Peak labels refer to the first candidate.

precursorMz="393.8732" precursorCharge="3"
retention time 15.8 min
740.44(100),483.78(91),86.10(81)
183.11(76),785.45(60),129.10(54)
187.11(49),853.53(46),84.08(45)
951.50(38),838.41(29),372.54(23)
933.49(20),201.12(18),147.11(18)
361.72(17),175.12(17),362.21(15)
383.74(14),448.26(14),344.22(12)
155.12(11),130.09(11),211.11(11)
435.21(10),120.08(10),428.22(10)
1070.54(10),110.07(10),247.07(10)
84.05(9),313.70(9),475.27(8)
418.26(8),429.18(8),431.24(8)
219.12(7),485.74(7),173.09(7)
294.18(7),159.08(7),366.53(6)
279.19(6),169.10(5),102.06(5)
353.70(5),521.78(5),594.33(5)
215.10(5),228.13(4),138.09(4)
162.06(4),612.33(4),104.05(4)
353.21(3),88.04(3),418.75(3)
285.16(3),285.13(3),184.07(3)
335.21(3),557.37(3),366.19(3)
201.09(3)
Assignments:
  84.08 immonium K-NH3
  88.04 immonium D
  104.05 immonium M
  110.07 immonium H
  120.08 immonium F
  129.10 y1-H2O
  130.09 y1-NH3
  147.11 y1
  183.11 b2-CH4SO
  219.12 a2
  294.18 y2
  344.22 y5++
  366.19 b6-H2O++
  372.54 precursor-CH4SO+++
  429.18 b4-CH4SO
  431.24 y3
  435.21 b7-NH3++
  933.49 y7
Possible peptides:
1) M[Oxidation]VMDKKHFK	0.85
Molecular formula: C52H86N14O13S2; Monoisotopic mass: 1178.5940 Da; Share of listed intensity explained: 30%; Cleavages seen: 5 of 8; Measured neutral mass: 1178.598 Da; Order taken from the database: M1-V2, M3-D4

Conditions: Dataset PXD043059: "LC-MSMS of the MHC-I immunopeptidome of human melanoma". Sampled organism(s): Homo sapiens. The sample: extract: MHC class I immunoprecipitated peptides. Digestion enzyme: none used. The experiment used orbitrap as its mass spectrometer.